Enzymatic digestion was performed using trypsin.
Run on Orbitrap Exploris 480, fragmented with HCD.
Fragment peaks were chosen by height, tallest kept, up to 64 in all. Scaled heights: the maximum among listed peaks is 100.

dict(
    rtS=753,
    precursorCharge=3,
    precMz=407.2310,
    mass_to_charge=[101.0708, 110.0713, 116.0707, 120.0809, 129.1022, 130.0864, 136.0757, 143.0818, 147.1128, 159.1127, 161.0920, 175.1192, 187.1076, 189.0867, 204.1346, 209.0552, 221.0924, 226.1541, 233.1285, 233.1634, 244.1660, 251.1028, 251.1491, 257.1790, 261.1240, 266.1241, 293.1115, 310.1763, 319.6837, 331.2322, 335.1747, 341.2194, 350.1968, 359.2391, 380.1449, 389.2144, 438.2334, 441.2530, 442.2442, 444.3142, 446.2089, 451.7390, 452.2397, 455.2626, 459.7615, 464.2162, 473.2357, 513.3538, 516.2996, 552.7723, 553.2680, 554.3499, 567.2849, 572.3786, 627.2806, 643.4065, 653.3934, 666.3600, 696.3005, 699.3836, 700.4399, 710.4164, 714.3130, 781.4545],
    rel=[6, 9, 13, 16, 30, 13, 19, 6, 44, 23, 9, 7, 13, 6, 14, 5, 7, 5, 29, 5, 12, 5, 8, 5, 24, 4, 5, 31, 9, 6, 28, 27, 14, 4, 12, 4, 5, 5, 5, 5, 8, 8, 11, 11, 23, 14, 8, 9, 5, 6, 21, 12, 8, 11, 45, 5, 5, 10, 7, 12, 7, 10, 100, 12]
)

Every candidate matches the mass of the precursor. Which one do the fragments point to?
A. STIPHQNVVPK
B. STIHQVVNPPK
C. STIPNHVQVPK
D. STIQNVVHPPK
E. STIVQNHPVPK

(B)

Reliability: almost certain, 99%
Peak identities:
147.1128  y1
244.1660  y2
341.2194  y3
455.2626  y4
653.3934  y6
781.4545  y7
459.7615  y8 2+
516.2996  y9 2+
189.0867  b2
567.2849  b5
666.3600  b6
129.1022  y1-H2O
130.0864  y1-NH3
226.1541  y2-H2O
438.2334  y4-NH3
161.0920  a2
101.0708  imm(Q)
110.0713  imm(H)